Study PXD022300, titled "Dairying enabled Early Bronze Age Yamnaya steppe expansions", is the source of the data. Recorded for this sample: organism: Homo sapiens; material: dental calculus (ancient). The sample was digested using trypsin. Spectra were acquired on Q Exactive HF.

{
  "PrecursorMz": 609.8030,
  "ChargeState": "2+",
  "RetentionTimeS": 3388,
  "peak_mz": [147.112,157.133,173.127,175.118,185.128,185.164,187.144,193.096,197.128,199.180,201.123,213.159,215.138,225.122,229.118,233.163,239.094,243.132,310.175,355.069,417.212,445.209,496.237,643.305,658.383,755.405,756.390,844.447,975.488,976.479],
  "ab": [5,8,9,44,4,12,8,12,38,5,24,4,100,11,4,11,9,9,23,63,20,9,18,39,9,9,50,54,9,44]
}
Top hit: EIGYLFGQ[+0.9840]YK [highly likely, 95%]
PTMs: deamidation on Q8; Molecular formula: C59H83N11O17; Theoretical neutral mass: 1217.5968 Da; Explained intensity: 46%; Neutral mass: 1217.591 Da; Stretches of unproven order: E1-I2, G3-Y4, G7-Q8
Fragment matches: 147.112 is y1, 215.138 is a2, 225.122 is b2-H2O, 243.132 is b2, 310.175 is y2, 445.209 is b4-H2O, 496.237 is y4, 643.305 is y5, 756.390 is y6, 976.479 is y8